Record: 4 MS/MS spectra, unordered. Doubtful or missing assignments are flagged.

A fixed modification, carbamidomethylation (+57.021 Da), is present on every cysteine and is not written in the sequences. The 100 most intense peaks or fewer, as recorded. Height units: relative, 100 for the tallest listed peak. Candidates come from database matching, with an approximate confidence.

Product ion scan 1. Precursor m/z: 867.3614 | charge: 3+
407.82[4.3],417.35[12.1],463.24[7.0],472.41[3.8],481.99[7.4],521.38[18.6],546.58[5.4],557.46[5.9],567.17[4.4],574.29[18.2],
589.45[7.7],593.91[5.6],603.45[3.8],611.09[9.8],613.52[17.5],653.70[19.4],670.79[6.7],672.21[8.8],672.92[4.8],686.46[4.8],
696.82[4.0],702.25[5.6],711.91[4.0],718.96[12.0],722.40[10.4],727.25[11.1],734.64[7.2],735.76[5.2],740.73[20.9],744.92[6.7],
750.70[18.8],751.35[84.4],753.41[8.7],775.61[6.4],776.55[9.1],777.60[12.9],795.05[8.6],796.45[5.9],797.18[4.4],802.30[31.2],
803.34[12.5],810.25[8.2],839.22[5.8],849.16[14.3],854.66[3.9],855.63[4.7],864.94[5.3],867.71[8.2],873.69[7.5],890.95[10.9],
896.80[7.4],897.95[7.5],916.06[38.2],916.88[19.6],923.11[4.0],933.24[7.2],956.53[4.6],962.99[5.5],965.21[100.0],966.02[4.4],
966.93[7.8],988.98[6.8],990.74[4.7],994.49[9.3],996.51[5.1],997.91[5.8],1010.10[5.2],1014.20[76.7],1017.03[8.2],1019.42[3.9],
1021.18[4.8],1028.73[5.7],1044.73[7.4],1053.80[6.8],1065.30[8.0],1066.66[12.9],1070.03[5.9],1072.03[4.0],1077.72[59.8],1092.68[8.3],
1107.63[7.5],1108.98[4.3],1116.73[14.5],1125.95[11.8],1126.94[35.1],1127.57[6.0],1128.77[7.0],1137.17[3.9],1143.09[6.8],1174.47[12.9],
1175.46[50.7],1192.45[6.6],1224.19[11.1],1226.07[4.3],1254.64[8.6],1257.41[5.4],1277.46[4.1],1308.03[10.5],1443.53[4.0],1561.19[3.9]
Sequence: GPPPPQPPPPAEDS(ph)DRDS(ph)GEIRE
How sure: high, 99%
Alternative assignments: none close
Modifications: phosphorylation on S14 and phosphorylation on S18
Matched intensity: 40%
Neutral mass: 2599.062 Da
Peak assignments: {"417.35": "y3", "472.41": "y8-H3PO4^2+", "521.38": "y8^2+", "574.29": "b6", "603.45": "y5", "613.52": "y10-H3PO4^2+", "672.21": "y6-H3PO4", "753.41": "y6-NH3", "916.06": "b17^2+", "965.21": "y16^2+ or y17-H3PO4^2+", "1014.20": "y17^2+", "1077.72": "y18^2+ or y19-H3PO4^2+", "1092.68": "b20^2+", "1125.95": "y20-H3PO4^2+", "1126.94": "y19^2+", "1174.47": "y21-H3PO4^2+", "1175.46": "y20^2+"}

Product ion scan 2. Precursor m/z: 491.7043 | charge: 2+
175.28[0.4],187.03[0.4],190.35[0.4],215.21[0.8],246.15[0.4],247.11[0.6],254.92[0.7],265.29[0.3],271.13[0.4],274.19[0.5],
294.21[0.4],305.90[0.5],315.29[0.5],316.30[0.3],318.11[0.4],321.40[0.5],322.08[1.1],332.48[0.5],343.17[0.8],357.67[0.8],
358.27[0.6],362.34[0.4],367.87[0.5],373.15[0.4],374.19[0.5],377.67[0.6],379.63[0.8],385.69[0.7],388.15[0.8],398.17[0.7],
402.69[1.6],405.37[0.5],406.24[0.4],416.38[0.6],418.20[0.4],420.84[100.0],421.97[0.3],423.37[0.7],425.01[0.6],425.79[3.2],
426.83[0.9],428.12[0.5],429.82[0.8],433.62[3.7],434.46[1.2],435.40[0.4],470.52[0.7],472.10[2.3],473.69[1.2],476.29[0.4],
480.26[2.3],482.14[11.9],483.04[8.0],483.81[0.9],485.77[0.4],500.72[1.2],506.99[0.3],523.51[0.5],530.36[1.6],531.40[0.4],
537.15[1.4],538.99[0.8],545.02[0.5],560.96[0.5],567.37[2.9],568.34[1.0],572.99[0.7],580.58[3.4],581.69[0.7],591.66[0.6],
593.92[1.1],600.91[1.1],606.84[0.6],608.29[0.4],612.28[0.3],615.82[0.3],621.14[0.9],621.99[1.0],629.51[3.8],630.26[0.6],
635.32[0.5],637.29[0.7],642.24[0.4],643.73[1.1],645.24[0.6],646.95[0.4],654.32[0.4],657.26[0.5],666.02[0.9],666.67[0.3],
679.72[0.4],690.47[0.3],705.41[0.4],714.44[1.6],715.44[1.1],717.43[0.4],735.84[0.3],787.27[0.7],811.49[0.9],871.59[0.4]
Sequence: TS(ph)FSGTFR
How sure: low, 50%
Alternative assignments: T(ph)SFSGTFR - very low, 35%
The fragments leave the site open.
Neutral mass: 981.394 Da
Peak assignments, assuming the first: {"480.26": "y4", "567.37": "y5", "568.34": "y5 isotope"}

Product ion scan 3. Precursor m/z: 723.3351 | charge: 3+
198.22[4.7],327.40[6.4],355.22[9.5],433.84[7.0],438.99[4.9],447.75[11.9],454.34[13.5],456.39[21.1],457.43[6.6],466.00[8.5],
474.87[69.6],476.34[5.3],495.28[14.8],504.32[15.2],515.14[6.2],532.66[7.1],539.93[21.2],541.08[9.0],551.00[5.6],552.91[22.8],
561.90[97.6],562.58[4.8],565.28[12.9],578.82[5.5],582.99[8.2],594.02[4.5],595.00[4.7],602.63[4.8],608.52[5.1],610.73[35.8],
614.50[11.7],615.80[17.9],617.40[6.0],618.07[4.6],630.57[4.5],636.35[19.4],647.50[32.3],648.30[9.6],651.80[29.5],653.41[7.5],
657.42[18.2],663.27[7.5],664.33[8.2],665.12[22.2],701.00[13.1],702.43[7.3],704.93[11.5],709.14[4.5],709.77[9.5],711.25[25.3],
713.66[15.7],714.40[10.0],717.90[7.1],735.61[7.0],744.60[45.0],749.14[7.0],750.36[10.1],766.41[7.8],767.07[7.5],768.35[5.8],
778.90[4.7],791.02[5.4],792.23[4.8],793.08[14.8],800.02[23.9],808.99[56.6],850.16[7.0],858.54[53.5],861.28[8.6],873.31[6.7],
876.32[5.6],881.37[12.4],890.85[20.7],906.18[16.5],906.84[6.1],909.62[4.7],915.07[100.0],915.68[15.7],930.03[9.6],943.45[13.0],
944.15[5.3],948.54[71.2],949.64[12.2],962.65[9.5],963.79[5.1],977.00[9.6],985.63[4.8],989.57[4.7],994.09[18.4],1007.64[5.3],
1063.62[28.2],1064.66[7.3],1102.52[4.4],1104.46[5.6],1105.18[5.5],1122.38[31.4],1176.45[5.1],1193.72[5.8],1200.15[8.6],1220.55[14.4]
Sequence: T(ph)TGLVESSHLDPTNPYSAAK
How sure: fairly high, 85%
Alternative assignments: TT(ph)GLVESSHLDPTNPYSAAK - very low, 15%
The fragments leave the site open.
Modifications: phosphorylation on T1
Matched intensity: 52%
Neutral mass: 2166.983 Da
Peak assignments, assuming the first: {"355.22": "b4-H3PO4", "447.75": "b9-H3PO4^2+", "454.34": "b5-H3PO4", "474.87": "y9^2+", "504.32": "b10-H3PO4^2+", "539.93": "y15^3+", "561.90": "b11-H3PO4^2+", "636.35": "y6", "657.42": "y12^2+", "701.00": "y13^2+ or b13-H2O^2+", "709.77": "b13^2+", "717.90": "b14-H3PO4^2+", "744.60": "y14^2+", "750.36": "y7 or b7-H2O", "766.41": "b15-H3PO4^2+", "768.35": "b7", "808.99": "y15^2+", "858.54": "y16^2+", "906.18": "y17-H2O^2+", "915.07": "y17^2+", "943.45": "y18^2+", "948.54": "y9", "949.64": "y9 isotope", "962.65": "b19-H3PO4^2+", "994.09": "y19^2+", "1007.64": "b10-H3PO4", "1063.62": "y10", "1064.66": "y10 isotope", "1220.55": "b11"}

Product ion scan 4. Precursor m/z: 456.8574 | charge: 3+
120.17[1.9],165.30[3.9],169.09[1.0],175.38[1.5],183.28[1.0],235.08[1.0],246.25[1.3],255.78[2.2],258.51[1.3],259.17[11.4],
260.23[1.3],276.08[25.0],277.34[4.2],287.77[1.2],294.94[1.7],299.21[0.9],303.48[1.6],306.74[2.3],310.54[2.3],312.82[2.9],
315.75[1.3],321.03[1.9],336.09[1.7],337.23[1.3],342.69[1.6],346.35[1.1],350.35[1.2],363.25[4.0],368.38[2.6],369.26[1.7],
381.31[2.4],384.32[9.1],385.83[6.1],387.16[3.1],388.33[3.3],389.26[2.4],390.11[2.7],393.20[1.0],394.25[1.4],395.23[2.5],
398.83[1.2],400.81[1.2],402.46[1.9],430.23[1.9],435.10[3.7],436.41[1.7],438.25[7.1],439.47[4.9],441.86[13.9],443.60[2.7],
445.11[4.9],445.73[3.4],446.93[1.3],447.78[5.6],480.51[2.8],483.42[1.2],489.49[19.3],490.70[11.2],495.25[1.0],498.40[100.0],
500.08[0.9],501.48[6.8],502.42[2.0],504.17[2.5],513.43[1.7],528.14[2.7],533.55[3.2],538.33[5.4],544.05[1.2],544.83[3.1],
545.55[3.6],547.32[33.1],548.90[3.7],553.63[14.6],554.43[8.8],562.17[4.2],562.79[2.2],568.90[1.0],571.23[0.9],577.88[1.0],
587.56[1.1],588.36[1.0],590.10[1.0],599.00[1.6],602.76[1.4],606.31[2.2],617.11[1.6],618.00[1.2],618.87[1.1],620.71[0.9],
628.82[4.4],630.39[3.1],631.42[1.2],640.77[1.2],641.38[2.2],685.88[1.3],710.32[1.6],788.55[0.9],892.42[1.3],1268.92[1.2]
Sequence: FQLDHEAGES(ph)R
How sure: fairly high, 90%
Alternative assignments: none close
Modifications: phosphorylation on S10
Matched intensity: 49%
Neutral mass: 1367.550 Da
Peak assignments: {"259.17": "b2-NH3", "276.08": "b2", "384.32": "y7-H3PO4^2+", "385.83": "b6^2+", "441.86": "y8-H3PO4^2+", "498.40": "y9-H3PO4^2+", "504.17": "b4", "528.14": "y4", "547.32": "y9^2+", "548.90": "b10-H3PO4^2+", "562.17": "y10-H3PO4^2+", "630.39": "y6-H3PO4", "631.42": "y6-H3PO4 isotope", "641.38": "b5"}

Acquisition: The sample was digested using trypsin. Which instrument? LTQ Orbitrap. MS2 resolution: low (0.5 m/z tolerance).